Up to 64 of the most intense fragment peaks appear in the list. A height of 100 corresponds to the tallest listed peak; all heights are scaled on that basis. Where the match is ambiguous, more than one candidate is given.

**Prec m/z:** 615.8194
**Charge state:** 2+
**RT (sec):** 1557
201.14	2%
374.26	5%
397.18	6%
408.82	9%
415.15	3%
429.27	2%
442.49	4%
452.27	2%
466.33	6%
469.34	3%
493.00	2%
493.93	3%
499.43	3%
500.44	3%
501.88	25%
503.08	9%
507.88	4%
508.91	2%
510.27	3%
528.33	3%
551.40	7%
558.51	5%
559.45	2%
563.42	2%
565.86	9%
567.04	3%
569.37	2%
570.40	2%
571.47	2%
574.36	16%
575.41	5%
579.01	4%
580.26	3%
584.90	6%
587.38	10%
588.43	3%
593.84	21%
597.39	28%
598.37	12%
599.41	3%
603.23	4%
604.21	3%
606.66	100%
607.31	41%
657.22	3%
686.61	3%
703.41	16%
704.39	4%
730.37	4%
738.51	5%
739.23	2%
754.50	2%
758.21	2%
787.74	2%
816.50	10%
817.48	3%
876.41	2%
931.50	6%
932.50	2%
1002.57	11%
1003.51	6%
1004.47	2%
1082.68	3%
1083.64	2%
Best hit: EVADLEAEAKR - firm, 99%
Modifications: none | Elemental formula: C51H87N15O20 | Calculated mass: 1229.6252 Da | Intensity explained: 51% | Cleavages seen: 7 of 10 | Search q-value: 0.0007
Fragment ions: 606.66 (prec-H2O^2), 501.88 (y9^2), 703.41 (y6), 574.36 (y5), 1002.57 (y9), 816.50 (y7), 408.82 (y7^2), 551.40 (y10^2), 397.18 (b4-H2O), 931.50 (y8), 466.33 (y8^2), 1003.51 (y9 M+1), 374.26 (y3), 575.41 (y5 M+1), 704.39 (y6 M+1), 817.48 (y7 M+1), 528.33 (b5), 415.15 (b4), 510.27 (b5-H2O), 932.50 (y8 M+1), 201.14 (a2)

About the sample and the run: Sample conditions: run type: fraction series; organism: Methanosaeta and Candidatus Velamenicoccus archaeovorus (enrichment culture); material: cells; medium: methanogenic medium with limonene as carbon source; fraction: gel slice 10. Enzymatic digestion was performed using trypsin. Instrument: LTQ Orbitrap Velos (fragmentation by CID). The fragment scans are low resolution (about ±0.5 m/z).